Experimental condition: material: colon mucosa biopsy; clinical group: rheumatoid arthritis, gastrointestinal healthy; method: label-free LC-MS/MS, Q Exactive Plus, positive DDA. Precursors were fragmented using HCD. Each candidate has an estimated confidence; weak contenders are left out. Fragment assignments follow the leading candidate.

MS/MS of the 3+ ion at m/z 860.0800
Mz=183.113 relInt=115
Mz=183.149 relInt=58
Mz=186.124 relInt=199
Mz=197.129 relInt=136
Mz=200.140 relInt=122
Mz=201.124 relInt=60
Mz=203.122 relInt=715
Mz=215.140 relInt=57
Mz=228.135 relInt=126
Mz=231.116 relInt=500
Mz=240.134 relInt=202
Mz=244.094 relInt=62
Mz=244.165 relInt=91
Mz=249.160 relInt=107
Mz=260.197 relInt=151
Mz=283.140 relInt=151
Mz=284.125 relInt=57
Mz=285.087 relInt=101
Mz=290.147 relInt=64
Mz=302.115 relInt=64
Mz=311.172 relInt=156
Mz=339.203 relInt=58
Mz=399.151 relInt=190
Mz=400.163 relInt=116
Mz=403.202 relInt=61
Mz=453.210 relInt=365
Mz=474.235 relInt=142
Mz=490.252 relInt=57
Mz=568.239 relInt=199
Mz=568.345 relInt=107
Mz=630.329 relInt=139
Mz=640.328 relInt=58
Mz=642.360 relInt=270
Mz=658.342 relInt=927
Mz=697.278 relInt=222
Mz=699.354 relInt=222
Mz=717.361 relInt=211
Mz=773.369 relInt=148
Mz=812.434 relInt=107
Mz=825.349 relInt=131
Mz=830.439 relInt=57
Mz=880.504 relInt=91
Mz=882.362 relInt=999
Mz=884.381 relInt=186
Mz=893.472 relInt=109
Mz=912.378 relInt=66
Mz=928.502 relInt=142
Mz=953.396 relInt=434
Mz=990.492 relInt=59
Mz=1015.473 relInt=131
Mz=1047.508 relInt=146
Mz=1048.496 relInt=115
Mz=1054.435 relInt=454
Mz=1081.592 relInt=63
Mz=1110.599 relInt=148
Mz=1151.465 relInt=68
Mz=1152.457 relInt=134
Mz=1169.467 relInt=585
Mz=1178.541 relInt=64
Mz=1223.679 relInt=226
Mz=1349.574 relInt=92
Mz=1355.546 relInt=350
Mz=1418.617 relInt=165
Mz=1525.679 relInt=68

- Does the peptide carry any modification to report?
  The answer is no.

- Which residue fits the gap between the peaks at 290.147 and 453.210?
  The residue matching the gap of 163.063 is tyrosine (Y), residue mass 163.063.

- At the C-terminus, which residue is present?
  R, arginine.

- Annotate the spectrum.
  186.124,int(GK)
197.129,int(PV)
200.140,int(NL-CO)
203.122,a2
228.135,int(NL)
231.116,b2
290.147,y2
302.115,int(WD)
311.172,int(PVN)
453.210,y3
568.239,y4
630.329,b6
697.278,y5
825.349,y6
882.362,y7
953.396,y8
1054.435,y9
1110.599,b11
1151.465,y10-H2O
1152.457,y10-NH3
1169.467,y10
1223.679,b12
1355.546,y11
1525.679,y13

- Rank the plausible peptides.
  VMVDGKPVNLGLWDTAGQEDYDR (confidence 0.99)

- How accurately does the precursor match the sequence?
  +0.5 ppm, based on a calculated m/z of 860.0796.